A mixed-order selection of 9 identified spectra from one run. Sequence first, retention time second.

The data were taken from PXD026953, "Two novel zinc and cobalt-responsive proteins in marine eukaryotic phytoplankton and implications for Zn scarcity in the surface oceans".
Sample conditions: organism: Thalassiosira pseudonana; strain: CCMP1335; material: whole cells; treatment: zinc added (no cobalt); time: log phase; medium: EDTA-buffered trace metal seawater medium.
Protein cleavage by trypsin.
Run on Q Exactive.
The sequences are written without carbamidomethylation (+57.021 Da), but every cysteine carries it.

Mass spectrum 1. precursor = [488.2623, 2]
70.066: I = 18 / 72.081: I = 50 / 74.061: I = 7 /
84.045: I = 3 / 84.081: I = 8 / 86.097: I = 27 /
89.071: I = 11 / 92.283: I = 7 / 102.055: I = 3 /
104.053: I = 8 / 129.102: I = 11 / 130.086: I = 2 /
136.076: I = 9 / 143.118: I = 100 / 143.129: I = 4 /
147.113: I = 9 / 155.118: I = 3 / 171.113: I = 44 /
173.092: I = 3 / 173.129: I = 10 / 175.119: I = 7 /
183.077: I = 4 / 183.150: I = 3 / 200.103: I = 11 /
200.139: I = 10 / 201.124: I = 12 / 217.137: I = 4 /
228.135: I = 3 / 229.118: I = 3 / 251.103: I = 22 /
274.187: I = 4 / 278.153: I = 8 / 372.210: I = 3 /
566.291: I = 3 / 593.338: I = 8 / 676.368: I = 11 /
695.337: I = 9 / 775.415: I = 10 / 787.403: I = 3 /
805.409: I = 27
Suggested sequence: AVESTPLMK (confidence 0.95)
Fragment assignments: 147.113 y1+ +K; 278.153 y2+ +M; 676.368 y6+; 805.409 y7+ +E; 171.113 b2+ +AV; 129.102 y1-H2O+; 130.086 y1-NH3+; 787.403 y7-H2O+; 143.118 a2+; 201.124 internal VE-CO; 229.118 internal VE; 70.066 immonium P; 72.081 immonium V; 74.061 immonium T; 84.045 immonium E-H2O; 84.081 immonium K-NH3; 86.097 immonium L/I; 102.055 immonium E; 104.053 immonium M
RT: 63.4 min

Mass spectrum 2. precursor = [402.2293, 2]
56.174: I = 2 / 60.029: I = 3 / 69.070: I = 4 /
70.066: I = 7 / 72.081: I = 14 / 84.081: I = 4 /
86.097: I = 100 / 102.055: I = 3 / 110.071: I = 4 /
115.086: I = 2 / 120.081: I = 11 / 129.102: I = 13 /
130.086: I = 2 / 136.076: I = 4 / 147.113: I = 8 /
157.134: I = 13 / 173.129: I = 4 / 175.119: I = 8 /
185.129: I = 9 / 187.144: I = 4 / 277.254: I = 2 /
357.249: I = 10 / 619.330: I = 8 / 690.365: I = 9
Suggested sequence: IAMMPIK (confidence 0.90)
Fragment assignments: 147.113 y1+ +K; 357.249 y3+ +PI; 619.330 y5+ +MM; 690.365 y6+ +A; 185.129 b2+ +IA; 129.102 y1-H2O+; 130.086 y1-NH3+; 157.134 a2+; 70.066 immonium P; 84.081 immonium K-NH3; 86.097 immonium L/I
RT: 93.1 min

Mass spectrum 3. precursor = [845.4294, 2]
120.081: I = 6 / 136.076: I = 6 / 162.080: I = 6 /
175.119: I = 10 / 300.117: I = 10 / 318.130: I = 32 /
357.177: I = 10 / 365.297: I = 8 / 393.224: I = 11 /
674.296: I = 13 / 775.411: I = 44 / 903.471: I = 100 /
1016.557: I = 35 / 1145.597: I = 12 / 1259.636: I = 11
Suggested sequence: TTDLNEIGAPVADAFR (confidence 0.99)
Fragment assignments: 175.119 y1+ +R; 393.224 y3+ +AF; 775.411 y7+; 903.471 y9+ +GA; 1016.557 y10+ +I; 1145.597 y11+ +E; 1259.636 y12+ +N; 318.130 b3+ +TTD; 674.296 b6+ +LNE; 300.117 b3-H2O+; 357.177 internal LNE; 120.081 immonium F
RT: 153.2 min

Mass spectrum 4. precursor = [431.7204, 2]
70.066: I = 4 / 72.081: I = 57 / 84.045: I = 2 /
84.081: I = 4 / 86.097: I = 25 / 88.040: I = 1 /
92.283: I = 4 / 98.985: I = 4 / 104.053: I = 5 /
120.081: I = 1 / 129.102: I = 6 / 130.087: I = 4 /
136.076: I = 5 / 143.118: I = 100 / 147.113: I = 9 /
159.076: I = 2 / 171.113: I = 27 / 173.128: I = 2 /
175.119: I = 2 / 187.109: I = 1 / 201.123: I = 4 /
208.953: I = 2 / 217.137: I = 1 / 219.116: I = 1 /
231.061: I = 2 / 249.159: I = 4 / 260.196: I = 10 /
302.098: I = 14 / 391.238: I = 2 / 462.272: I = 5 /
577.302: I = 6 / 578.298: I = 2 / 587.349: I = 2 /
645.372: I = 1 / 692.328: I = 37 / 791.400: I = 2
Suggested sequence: AVDDAMLK (confidence 0.99)
Fragment assignments: 147.113 y1+ +K; 260.196 y2+ +L; 391.238 y3+ +M; 462.272 y4+ +A; 577.302 y5+ +D; 692.328 y6+ +D; 791.400 y7+ +V; 171.113 b2+ +AV; 129.102 y1-H2O+; 130.087 y1-NH3+; 143.118 a2+; 231.061 internal DD; 302.098 internal DDA; 72.081 immonium V; 84.081 immonium K-NH3; 86.097 immonium L/I; 88.040 immonium D; 104.053 immonium M
RT: 62.7 min

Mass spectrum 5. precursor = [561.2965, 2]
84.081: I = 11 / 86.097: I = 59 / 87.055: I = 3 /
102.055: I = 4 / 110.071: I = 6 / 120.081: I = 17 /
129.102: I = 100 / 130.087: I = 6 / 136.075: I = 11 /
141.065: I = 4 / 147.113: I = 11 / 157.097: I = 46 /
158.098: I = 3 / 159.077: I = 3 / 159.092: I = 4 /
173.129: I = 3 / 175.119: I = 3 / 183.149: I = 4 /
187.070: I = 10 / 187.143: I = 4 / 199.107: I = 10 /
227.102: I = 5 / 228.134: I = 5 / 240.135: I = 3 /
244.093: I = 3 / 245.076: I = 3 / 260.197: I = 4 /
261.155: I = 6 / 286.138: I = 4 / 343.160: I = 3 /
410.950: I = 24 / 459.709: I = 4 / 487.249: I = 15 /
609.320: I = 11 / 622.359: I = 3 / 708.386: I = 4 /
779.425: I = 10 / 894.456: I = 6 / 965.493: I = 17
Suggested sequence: GVADAVDAYLK (confidence 0.99)
Fragment assignments: 147.113 y1+ +K; 260.197 y2+ +L; 609.320 y5+ +DAY; 708.386 y6+ +V; 779.425 y7+ +A; 894.456 y8+ +D; 965.493 y9+ +A; 157.097 b2+ +GV; 228.134 b3+ +A; 343.160 b4+ +D; 130.087 y1-NH3+; 129.102 a2+; 159.077 internal AD-CO; 187.070 internal AD; 286.138 internal VAD; 84.081 immonium K-NH3; 86.097 immonium L/I; 136.075 immonium Y; 158.098 b2+ iso1
RT: 132.1 min

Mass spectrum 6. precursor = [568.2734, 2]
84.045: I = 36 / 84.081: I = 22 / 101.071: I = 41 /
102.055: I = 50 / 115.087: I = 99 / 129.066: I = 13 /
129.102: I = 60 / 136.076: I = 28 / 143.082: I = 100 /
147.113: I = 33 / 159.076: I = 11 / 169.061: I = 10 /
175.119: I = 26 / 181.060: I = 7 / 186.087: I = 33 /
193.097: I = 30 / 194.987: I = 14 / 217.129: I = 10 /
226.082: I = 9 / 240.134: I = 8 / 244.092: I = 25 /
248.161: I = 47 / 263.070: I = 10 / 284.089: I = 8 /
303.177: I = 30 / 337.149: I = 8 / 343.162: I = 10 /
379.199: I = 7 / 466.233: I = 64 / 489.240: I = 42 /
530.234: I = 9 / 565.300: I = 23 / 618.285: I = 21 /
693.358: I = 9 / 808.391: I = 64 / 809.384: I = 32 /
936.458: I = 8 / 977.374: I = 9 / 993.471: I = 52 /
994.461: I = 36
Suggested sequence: AAGQDQVSMTK (confidence 0.99)
Fragment assignments: 147.113 y1+ +K; 248.161 y2+ +T; 379.199 y3+ +M; 466.233 y4+ +S; 565.300 y5+ +V; 693.358 y6+ +Q; 808.391 y7+ +D; 936.458 y8+ +Q; 993.471 y9+ +G; 143.082 b2+ +AA; 129.102 y1-H2O+; 115.087 a2+; 129.066 internal AG; 186.087 internal GQ; 244.092 internal QD; 343.162 internal DQV; 84.045 immonium Q-NH3; 84.081 immonium K-NH3; 101.071 immonium Q
RT: 35.4 min

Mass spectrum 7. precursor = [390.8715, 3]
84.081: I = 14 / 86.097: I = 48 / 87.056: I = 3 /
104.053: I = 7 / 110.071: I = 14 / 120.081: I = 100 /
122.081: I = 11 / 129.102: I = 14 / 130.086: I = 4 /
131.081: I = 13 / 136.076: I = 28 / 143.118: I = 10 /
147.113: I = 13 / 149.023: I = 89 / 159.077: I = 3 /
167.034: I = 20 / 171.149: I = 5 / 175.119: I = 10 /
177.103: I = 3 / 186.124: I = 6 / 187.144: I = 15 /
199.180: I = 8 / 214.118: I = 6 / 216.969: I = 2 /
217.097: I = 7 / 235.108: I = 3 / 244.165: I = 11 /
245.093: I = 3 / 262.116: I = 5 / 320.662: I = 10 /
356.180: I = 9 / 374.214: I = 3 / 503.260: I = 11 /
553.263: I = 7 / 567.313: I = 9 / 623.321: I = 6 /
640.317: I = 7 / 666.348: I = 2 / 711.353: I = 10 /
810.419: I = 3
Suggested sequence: FNVVAHEAQR (confidence 0.99)
Fragment assignments: 175.119 y1+ +R; 374.214 y3+ +AQ; 503.260 y4+ +E; 640.317 y5+ +H; 320.662 y5++; 711.353 y6+ +A; 356.180 y6++; 810.419 y7+ +V; 262.116 b2+ +FN; 245.093 b2-NH3+; 87.056 immonium N; 110.071 immonium H; 120.081 immonium F
RT: 63.1 min

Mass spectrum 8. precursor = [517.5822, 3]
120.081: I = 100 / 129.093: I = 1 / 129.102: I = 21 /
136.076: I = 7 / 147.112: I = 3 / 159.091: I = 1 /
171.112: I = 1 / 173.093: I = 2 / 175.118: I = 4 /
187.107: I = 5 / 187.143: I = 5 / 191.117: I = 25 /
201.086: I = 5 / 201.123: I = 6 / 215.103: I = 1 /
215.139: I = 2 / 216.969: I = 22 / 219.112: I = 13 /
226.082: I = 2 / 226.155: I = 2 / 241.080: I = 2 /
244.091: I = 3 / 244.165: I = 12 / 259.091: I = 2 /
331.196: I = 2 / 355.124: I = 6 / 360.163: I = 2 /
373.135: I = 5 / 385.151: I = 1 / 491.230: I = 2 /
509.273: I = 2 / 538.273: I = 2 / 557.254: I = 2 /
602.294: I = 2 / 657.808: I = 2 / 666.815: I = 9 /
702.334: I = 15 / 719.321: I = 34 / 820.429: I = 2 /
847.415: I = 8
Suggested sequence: FAEENLKPMCSPK (confidence 0.99)
Fragment assignments: 147.112 y1+ +K; 244.165 y2+ +P; 331.196 y3+ +S; 491.230 y4+ +C; 719.321 y6+ +PM; 360.163 y6++; 847.415 y7+ +K; 602.294 y10++ +ENL; 666.815 y11++ +E; 702.334 y12++ +A; 219.112 b2+ +FA; 129.102 y1-H2O+; 226.155 y2-H2O+; 657.808 y11-H2O++; 191.117 a2+; 173.093 internal AE-CO; 201.086 internal AE; 226.082 internal EN-H2O; 241.080 internal EE-H2O; 244.091 internal EN; 259.091 internal EE; 355.124 internal EEN-H2O; 373.135 internal EEN; 120.081 immonium F
RT: 81.9 min

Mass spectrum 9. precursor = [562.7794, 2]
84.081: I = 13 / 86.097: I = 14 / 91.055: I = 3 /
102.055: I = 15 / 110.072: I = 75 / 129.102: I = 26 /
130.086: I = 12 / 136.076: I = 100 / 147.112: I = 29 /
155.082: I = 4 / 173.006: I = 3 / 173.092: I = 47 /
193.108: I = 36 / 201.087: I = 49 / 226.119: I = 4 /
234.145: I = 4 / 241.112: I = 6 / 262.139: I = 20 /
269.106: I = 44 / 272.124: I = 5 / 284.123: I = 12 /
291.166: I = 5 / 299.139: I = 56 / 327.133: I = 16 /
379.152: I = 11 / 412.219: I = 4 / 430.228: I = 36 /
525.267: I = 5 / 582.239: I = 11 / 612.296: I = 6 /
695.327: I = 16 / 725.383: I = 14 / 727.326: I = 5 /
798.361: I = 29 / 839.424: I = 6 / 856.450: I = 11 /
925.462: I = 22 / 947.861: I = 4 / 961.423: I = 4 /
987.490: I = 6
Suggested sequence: HMQANLPADK (confidence 0.99)
Fragment assignments: 147.112 y1+ +K; 262.139 y2+ +D; 430.228 y4+ +PA; 856.450 y8+; 987.490 y9+ +M; 269.106 b2+ +HM; 582.239 b5+ +QAN; 695.327 b6+ +L; 129.102 y1-H2O+; 130.086 y1-NH3+; 412.219 y4-H2O+; 839.424 y8-NH3+; 379.152 b3-H2O+; 961.423 b9-NH3+; 241.112 a2+; 284.123 internal PAD; 84.081 immonium K-NH3; 86.097 immonium L/I; 110.072 immonium H
RT: 50.6 min